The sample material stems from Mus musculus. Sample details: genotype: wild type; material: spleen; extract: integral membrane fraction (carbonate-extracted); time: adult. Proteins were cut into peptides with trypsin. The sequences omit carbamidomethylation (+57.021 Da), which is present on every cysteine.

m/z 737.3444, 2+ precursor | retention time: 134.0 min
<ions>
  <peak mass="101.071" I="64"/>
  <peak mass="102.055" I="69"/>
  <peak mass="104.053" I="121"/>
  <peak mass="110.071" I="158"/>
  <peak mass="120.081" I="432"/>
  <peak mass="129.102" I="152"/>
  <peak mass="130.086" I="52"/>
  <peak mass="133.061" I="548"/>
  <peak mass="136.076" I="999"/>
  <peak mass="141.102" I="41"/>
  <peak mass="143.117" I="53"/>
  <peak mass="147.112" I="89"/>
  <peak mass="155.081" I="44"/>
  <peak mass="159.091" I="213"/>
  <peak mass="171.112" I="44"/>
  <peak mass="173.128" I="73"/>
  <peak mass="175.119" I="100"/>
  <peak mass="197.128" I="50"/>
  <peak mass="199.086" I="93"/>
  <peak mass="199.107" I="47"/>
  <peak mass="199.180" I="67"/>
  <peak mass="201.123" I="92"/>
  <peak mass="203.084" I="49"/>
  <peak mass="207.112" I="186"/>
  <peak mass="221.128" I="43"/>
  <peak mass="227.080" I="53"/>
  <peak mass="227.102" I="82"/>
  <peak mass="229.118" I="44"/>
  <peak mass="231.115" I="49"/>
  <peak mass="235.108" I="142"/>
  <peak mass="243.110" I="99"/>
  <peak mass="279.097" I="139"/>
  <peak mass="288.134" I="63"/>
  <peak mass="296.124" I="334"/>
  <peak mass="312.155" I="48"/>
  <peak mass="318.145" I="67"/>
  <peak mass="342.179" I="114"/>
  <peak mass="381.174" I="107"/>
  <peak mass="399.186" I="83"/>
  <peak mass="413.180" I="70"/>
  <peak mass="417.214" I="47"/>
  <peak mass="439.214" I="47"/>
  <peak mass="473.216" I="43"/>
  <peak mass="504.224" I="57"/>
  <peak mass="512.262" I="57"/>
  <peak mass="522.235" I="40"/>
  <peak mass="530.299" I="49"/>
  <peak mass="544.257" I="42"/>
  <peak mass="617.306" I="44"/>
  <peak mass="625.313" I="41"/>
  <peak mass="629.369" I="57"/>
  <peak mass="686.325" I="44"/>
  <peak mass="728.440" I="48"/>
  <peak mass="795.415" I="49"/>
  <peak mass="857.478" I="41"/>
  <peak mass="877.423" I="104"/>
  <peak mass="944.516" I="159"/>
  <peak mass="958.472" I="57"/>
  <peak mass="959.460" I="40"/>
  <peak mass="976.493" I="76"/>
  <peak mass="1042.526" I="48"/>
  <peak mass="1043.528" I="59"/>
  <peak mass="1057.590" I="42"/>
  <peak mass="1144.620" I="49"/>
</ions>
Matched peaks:
- 133.06: y1+ +N
- 296.12: y2+ +Y
- 235.11: b2+ +FS
- 522.24: b4+ +TW
- 877.42: b7+ +INQ
- 976.49: b8+ +V
- 279.10: y2-NH3+
- 318.15: b3-H2O+
- 504.22: b4-H2O+
- 617.31: b5-H2O+
- 958.47: b8-H2O+
- 959.46: b8-NH3+
- 207.11: a2+
- 203.08: internal MA
- 231.12: internal VM
- 243.11: internal NQ
- 288.13: internal TW
- 342.18: internal NQV
- 473.22: internal NQVM
- 101.07: immonium Q
- 104.05: immonium M
- 120.08: immonium F
- 136.08: immonium Y
- 159.09: immonium W
ID: FSTWINQVMAYN
Match confidence: almost certain
Competing matches: none in contention
Calculated monoisotopic mass: 1472.6758 Da; Explained intensity: 61%